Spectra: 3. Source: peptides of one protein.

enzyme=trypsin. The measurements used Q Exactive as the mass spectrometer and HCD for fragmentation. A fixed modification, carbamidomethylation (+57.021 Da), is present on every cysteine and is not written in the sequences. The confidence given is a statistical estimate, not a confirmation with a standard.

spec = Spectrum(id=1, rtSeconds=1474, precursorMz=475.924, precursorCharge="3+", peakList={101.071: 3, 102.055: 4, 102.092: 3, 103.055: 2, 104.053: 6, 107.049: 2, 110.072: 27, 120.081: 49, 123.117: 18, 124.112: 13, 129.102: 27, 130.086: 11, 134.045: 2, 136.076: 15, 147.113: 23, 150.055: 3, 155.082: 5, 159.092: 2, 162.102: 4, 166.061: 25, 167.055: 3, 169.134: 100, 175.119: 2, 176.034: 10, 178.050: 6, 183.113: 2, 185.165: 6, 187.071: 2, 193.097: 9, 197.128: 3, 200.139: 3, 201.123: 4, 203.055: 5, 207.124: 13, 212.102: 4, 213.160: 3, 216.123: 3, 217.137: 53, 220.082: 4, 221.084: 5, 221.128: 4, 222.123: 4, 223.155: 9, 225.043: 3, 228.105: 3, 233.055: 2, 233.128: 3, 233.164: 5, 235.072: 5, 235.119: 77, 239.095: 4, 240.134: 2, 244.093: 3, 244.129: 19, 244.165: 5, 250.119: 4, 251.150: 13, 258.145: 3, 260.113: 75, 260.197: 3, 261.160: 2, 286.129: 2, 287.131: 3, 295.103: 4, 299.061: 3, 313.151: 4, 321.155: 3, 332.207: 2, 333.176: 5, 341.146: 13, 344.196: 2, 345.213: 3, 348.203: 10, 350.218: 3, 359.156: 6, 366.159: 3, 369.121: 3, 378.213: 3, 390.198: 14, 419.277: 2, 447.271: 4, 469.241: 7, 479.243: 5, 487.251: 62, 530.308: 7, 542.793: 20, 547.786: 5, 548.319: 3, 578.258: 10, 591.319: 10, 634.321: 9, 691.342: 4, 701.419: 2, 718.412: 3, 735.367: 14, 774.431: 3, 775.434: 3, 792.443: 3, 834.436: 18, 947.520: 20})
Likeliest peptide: LMPHLVTFPGGEK, confident
Annotation: {"y5": 487.251, "a2": 217.137, "immonium F": 120.081, "immonium H": 110.072, "y1-H2O": 129.102, "y1": 147.113, "y9": 947.520, "y10++": 542.793, "y5++": 244.129, "y8": 834.436, "y7": 735.367, "y4": 390.198, "internal PGGE": 341.146, "y1-NH3": 130.086, "y11++": 591.319, "internal PHL": 348.203, "y6": 634.321, "y5-H2O": 469.241, "immonium M": 104.053, "y3": 333.176, "b4": 479.243, "internal PGG": 212.102, "internal PHLV": 447.271, "immonium E": 102.055, "internal PHLVT": 548.319, "internal GGE": 244.093, "internal HLV": 350.218, "b7": 792.443, "internal MPH": 366.159, "b7-H2O": 774.431, "y2-H2O": 258.145}

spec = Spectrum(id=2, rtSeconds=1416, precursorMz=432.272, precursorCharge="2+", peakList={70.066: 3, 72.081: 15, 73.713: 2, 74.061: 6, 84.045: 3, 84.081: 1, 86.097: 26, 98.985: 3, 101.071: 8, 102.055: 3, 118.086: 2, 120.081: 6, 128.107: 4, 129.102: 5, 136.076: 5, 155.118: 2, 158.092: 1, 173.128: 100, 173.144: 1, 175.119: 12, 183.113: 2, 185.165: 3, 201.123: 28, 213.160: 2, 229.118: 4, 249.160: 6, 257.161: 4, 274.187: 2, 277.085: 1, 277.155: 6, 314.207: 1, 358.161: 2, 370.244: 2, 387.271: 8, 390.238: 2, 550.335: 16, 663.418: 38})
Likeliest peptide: TVLYLVR, confident
Annotation: {"a2": 173.128, "y5": 663.418, "b2": 201.123, "immonium L/I": 86.097, "y4": 550.335, "immonium V": 72.081, "y1": 175.119, "y3": 387.271, "internal LY": 277.155, "internal LY-CO": 249.160, "a1": 74.061, "immonium Y": 136.076, "y2-NH3": 257.161, "internal VL-CO": 185.165, "b2-H2O": 183.113, "internal LYL": 390.238, "y2": 274.187, "y3-NH3": 370.244, "internal VL": 213.160, "y1-NH3": 158.092, "b3": 314.207}

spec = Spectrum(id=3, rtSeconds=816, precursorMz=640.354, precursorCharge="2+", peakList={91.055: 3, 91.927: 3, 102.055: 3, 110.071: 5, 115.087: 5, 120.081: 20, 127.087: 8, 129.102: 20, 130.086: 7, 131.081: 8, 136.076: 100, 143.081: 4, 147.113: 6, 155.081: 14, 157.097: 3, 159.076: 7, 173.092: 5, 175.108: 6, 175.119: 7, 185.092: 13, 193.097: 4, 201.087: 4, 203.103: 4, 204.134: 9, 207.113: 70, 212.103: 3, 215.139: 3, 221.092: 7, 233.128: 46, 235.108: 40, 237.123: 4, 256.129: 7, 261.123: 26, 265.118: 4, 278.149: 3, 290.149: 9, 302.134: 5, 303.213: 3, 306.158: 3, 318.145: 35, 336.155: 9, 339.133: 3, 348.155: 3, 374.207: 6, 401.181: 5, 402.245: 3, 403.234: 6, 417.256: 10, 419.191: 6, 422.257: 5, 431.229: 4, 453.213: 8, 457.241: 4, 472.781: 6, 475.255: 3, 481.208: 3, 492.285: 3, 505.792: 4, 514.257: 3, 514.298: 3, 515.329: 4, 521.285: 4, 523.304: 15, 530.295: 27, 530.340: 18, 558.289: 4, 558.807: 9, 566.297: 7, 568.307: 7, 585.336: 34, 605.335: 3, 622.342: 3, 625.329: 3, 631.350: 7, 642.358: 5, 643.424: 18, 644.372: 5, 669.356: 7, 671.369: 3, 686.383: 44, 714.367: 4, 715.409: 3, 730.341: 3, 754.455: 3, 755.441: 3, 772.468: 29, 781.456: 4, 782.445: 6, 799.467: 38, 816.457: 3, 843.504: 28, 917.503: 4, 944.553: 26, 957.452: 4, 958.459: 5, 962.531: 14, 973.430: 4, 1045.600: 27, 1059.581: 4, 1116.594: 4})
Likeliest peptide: AYTTAEIINRK, confident
Annotation: {"immonium Y": 136.076, "a2": 207.113, "b2": 235.108, "b3-H2O": 318.145, "y6": 772.468, "y7": 843.504, "y9": 1045.600, "y8": 944.553, "y1-H2O": 129.102, "y4": 530.340, "y5": 643.424, "y9++": 523.304, "internal TA-H2O": 155.081, "internal TT-H2O": 185.092, "y3": 417.256, "b3": 336.155, "y1-NH3": 130.086, "precursor-H2O++": 631.350, "y1": 147.113, "y8++": 472.781, "internal TT-CO": 175.108, "b4-H2O": 419.191, "internal TA": 173.092, "y7++": 422.257, "internal TAE": 302.134, "internal AE": 201.087, "internal YT": 265.118, "internal TT": 203.103, "internal YT-CO": 237.123, "y6-H2O": 754.455, "y9-H2O++": 514.298, "y6-NH3": 755.441, "y2": 303.213, "immonium E": 102.055}

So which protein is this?
Phosphoglycerate mutase (Cthe_0707, A3DDB3, Acetivibrio thermocellus).

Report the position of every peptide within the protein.
TVLYLVR (2-8), AYTTAEIINRK (59-69), LMPHLVTFPGGEK (109-121).

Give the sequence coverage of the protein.
15% (31 of 209 residues).